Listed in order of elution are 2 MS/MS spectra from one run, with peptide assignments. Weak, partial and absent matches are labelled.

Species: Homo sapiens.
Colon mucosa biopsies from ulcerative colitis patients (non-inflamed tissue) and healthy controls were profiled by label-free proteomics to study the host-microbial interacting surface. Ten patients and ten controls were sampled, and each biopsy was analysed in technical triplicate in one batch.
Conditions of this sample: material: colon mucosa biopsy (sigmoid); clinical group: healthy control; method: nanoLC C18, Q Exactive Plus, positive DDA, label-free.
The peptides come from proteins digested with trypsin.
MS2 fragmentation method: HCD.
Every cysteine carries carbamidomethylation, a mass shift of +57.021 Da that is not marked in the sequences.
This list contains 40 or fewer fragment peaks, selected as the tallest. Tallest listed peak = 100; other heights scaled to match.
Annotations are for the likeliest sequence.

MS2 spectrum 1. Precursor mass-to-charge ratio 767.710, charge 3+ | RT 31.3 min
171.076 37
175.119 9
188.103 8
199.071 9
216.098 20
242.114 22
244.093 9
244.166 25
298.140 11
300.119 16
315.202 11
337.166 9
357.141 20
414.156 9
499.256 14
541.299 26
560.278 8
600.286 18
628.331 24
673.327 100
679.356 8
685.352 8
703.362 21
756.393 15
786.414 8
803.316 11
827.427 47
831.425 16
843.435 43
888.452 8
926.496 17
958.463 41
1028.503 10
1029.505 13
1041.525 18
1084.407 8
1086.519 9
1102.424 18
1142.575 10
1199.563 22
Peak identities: 244.166 is y_2 | 298.140 is internal-PEA | 315.202 is y_3 | 499.256 is b_5-H2O | 541.299 is y_5 | 628.331 is y_6 | 685.352 is b_7-H2O | 703.362 is b_7 | 756.393 is y_7 | 827.427 is y_8 | 831.425 is b_8 | 888.452 is b_9 | 926.496 is y_9 | 1029.505 is b_20²⁺ | 1041.525 is y_10 | 1142.575 is y_11
Call: KTESASVQGRN[Deamidated]TDVAQSPEAPK
How sure: weak, 45%
Next best: KTESASVQGR[Deamidated]NTDVAQSPEAPK (very weak, 25%); KTESASVQGRNTDVAQSPEAPK isolated at M+1 (very weak, 10%); KTESASVQ[Deamidated]GRNTDVAQSPEAPK (very weak, 5%)

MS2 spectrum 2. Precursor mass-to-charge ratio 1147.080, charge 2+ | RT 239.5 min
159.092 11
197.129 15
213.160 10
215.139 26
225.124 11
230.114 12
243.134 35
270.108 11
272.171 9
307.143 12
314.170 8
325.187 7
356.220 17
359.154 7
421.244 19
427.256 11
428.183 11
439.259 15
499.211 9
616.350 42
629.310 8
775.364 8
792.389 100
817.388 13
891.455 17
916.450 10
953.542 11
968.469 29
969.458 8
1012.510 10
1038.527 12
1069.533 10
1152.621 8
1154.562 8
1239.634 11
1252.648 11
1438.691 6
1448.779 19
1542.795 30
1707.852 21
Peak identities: 159.092 is imm(W) | 197.129 is internal-VP | 215.139 is a_2 | 225.124 is b_2-H2O | 230.114 is internal-TQ | 243.134 is b_2 | 270.108 is internal-PGD | 356.220 is b_3 | 439.259 is b_4-H2O | 775.364 is y_7-NH3 | 792.389 is y_7 | 891.455 is y_8 | 1038.527 is y_9 | 1252.648 is y_11 | 1707.852 is y_15
Call: ELLTQPGDWTLFVPTNDAFK isolated at M+1
How sure: moderate, 75%
Next best: ELLTQ[Deamidated]PGDWTLFVPTNDAFK (very weak, 10%)
Either deamidation, or the instrument picked a heavier isotope.